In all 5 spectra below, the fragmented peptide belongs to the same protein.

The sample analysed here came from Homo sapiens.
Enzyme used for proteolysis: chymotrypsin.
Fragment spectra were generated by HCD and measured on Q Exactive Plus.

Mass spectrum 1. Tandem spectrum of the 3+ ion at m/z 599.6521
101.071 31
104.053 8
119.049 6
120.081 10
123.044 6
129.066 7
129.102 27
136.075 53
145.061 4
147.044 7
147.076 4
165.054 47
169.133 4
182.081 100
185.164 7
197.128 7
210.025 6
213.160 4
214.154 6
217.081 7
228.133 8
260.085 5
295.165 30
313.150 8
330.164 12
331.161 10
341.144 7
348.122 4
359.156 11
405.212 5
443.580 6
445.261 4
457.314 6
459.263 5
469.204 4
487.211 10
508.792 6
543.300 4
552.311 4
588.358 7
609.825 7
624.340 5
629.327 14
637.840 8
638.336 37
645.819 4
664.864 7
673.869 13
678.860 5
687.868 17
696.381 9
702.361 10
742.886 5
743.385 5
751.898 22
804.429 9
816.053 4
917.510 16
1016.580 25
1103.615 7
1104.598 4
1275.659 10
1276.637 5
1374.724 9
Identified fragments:
  182.081 y1 +Y
  295.165 y2 +I
  457.314 b4
  588.358 b5 +M
  804.429 b7 +SE
  917.510 b8 +L
  459.263 b8²⁺
  1016.580 b9 +V
  508.792 b9²⁺
  1103.615 b10 +S
  552.311 b10²⁺
  609.825 b11²⁺ +N[+0.9840]
  1275.659 b12 +G
  638.336 b12²⁺
  1374.724 b13 +V
  687.868 b13²⁺
  751.898 b14²⁺ +Q
  405.212 y3-H2O
  543.300 b10-H2O²⁺
  629.327 b12-H2O²⁺
  678.860 b13-H2O²⁺
  742.886 b14-H2O²⁺
  743.385 b14-NH3²⁺
  185.164 internal LV-CO
  213.160 internal LV
  217.081 internal SE
  228.133 internal VQ
  260.085 internal SN[+0.9840]G
  330.164 internal SEL
  348.122 internal MSE
  359.156 internal VSN[+0.9840]G
  101.071 imm Q
  104.053 imm M
  136.075 imm Y
Peptide matches: {"KSKIMSELVSN[+0.9840]GVQIY": "98%"}

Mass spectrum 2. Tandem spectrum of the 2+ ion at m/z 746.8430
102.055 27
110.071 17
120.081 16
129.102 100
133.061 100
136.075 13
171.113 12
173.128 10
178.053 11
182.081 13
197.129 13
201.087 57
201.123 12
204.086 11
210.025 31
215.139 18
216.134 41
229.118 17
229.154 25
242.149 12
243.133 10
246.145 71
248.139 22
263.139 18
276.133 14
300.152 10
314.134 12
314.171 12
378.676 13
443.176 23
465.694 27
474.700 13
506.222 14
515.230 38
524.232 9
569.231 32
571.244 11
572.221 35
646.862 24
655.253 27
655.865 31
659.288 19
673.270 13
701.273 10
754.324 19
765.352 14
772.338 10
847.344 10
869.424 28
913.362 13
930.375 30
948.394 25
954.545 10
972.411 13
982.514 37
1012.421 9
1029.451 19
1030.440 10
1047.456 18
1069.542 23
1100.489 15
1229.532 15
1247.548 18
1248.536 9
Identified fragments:
  133.061 y1 +N
  246.145 y2 +I
  276.133 b2 +QF
  847.344 b7
  948.394 b8 +T
  1047.456 b9 +V
  1247.548 b11 +AE
  229.118 y2-NH3
  571.244 b5-H2O
  701.273 b6-NH3
  930.375 b8-H2O
  1029.451 b9-H2O
  1030.440 b9-NH3
  1100.489 b10-H2O
  1229.532 b11-H2O
  248.139 a2
  314.134 internal PTD
  314.171 internal AEI
  443.176 internal PTDE
  572.221 internal PTDEE
  673.270 internal PTDEET
  102.055 imm E
  120.081 imm F
Peptide matches: {"QFPTDEETVAEIN": "99%"}

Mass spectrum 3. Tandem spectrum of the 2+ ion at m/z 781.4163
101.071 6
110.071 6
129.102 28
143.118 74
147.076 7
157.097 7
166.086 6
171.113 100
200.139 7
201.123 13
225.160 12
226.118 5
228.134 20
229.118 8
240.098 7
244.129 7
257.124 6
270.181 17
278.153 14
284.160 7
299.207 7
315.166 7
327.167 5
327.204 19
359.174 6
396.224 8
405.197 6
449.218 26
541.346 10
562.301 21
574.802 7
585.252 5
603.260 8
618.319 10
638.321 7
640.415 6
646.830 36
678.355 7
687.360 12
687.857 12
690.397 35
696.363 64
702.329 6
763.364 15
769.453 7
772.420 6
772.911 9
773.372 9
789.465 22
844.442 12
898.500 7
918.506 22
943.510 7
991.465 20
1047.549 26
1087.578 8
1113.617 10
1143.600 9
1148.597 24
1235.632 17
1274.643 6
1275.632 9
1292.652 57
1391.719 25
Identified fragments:
  278.153 y2 +KM
  449.218 y4 +GN
  562.301 y5 +I
  690.397 y6 +K
  789.465 y7 +V
  918.506 y8 +E
  1047.549 y9 +E
  1148.597 y10 +T
  574.802 y10²⁺
  1235.632 y11 +S
  618.319 y11²⁺
  1292.652 y12 +G
  646.830 y12²⁺
  1391.719 y13 +V
  696.363 y13²⁺
  171.113 b2 +AV
  270.181 b3 +V
  327.204 b4 +G
  773.372 b8
  1113.617 b11 +VKI
  1274.643 y12-H2O
  1275.632 y12-NH3
  638.321 y12-NH3²⁺
  687.360 y13-H2O²⁺
  687.857 y13-NH3²⁺
  396.224 b5-H2O
  143.118 a2
  299.207 a4
  129.102 internal VG-CO
  157.097 internal VG
  201.123 internal EV-CO
  226.118 internal VGS-H2O
  229.118 internal EV
  244.129 internal VGS
Peptide matches: {"AVVGSTEEVKIGNKM": "99%"}

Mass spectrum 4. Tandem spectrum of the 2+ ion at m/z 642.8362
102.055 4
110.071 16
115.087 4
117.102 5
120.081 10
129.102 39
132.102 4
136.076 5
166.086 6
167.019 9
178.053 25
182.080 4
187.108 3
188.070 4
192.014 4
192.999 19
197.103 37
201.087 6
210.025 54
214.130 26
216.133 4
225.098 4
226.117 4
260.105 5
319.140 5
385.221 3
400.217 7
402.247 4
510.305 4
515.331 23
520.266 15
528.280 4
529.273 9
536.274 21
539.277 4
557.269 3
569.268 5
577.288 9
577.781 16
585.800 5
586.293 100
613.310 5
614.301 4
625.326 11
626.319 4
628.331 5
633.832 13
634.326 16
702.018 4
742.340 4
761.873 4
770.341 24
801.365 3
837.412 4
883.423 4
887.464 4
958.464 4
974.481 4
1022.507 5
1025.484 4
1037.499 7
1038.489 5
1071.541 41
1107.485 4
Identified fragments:
  132.102 y1 +L
  402.247 y3 +RN
  515.331 y4 +L
  887.464 y7 +NEE
  974.481 y8 +S
  1071.541 y9 +P
  536.274 y9²⁺
  214.130 b2 +GR
  770.341 b7
  883.423 b8 +L
  520.266 b9²⁺ +R
  577.288 b10²⁺ +N
  385.221 y3-NH3
  197.103 b2-NH3
  1022.507 b9-NH3
  633.832 p-H2O²⁺
  634.326 p-NH3²⁺
  528.280 internal EELR
  102.055 imm E
Peptide matches: {"GRPSNEELRNL": "99%"}

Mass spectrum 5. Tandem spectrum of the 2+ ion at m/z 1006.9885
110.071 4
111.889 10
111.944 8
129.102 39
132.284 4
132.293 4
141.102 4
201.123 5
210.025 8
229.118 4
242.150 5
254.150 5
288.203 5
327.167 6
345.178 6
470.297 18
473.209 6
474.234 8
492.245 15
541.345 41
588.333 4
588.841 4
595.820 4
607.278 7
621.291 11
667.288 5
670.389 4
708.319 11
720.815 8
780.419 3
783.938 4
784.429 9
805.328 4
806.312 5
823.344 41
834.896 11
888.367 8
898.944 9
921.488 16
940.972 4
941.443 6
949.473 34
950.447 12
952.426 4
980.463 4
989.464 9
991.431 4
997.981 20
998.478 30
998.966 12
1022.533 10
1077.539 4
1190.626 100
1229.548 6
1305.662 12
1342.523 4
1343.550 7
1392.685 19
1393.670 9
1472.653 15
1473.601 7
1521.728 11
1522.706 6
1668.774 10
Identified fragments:
  288.203 y2 +RL
  541.345 y5 +PGV
  670.389 y6 +E
  784.429 y7 +N
  921.488 y8 +H
  1022.533 y9 +T
  1190.626 y11 +PA
  595.820 y11²⁺
  1305.662 y12 +D
  1392.685 y13 +S
  1521.728 y14 +E
  1668.774 y15 +F
  834.896 y15²⁺
  898.944 y16²⁺ +K
  949.473 y17²⁺ +T
  345.178 b3 +N[+0.9840]TK
  492.245 b4 +F
  621.291 b5 +E
  708.319 b6 +S
  823.344 b7 +D
  991.431 b9 +PA
  1229.548 b11 +TH
  1472.653 b13 +NE
  941.443 b17²⁺
  940.972 y17-NH3²⁺
  327.167 b3-H2O
  474.234 b4-H2O
  805.328 b7-H2O
  806.312 b7-NH3
  997.981 p-H2O²⁺
  998.478 p-NH3²⁺
  254.150 internal PGV
  110.071 imm H
Peptide matches: {"N[+0.9840]TKFESDPATHNEPGVRL": "99%"}

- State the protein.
  Septin-11 (SEPTIN11, Q9NVA2).

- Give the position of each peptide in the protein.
  GRPSNEELRNL (6-16), NTKFESDPATHNEPGVRL (63-80), KSKIMSELVSNGVQIY (197-212), QFPTDEETVAEIN (213-225), AVVGSTEEVKIGNKM (235-249).

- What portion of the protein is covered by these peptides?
  Covered residues: 73/429 (17%).